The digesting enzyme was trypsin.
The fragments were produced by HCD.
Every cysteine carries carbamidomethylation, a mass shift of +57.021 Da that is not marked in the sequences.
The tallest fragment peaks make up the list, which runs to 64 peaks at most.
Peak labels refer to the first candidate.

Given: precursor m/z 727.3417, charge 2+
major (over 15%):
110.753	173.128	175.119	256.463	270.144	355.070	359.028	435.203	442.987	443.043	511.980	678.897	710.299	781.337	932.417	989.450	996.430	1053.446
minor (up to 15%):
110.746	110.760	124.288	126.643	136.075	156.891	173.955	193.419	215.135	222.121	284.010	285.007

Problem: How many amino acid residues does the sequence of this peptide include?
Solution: The peptide has 13 residues.

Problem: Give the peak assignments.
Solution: 175.12: y1, 435.20: y3, 710.30: y5, 781.34: y6, 996.43: y8, 1053.45: y9, 989.45: y9-CH4SO, 270.14: b3-H2O, 173.13: a2

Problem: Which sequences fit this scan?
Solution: ISSLGSQAM[+15.9949]QMER - high / ISSLGSQAMQM[+15.9949]ER - very low
Positional isomers that this scan does not fully resolve.

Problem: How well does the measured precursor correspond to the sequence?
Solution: Against the calculated m/z of 727.3423, the error is -0.9 ppm.

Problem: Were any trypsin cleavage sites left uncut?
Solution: It has none.

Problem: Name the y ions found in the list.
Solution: y1, y3, y5, y6, y8 and y9.

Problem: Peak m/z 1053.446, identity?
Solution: The peak at m/z 1053.446 is assigned to y9, which represents the last 9 residues (GSQAMQMER), charge 1+.